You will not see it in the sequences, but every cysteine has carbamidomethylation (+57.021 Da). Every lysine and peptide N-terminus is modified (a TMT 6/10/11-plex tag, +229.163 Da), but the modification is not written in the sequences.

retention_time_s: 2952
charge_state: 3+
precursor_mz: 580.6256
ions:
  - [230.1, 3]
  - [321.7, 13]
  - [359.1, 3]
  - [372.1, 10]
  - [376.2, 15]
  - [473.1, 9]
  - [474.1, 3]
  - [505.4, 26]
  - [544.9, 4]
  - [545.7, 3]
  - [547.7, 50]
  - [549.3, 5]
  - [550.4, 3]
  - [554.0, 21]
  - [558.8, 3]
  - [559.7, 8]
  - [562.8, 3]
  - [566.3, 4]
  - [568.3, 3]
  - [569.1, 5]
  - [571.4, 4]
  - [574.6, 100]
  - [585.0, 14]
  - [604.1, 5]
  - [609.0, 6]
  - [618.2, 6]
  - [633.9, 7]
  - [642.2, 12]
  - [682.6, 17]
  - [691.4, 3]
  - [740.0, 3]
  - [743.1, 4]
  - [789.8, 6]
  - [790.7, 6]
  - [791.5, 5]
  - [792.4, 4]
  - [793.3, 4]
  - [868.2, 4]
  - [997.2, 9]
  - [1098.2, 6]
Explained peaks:
376.2: y1 +K
505.4: y2 +E
642.2: y3 +H
321.7: y3 2+
743.1: y4 +T
372.1: y4 2+
691.4: y8 2+
740.0: b3 +EW[Dioxidation]Y
868.2: b4 +Q
997.2: b5 +E
1098.2: b6 +T
618.2: b7 2+ +H
574.6: parent-H2O 3+
Possible sequences:
* EW[Dioxidation]YQETHEK: likely
Precursor neutral mass: 1738.855 Da

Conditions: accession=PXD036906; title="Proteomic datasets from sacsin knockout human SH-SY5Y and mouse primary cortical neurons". Origin (species): Mus musculus. Digest: trypsin. The technique used to fragment the peptides was CID. Fragment tolerance: 0.5 m/z.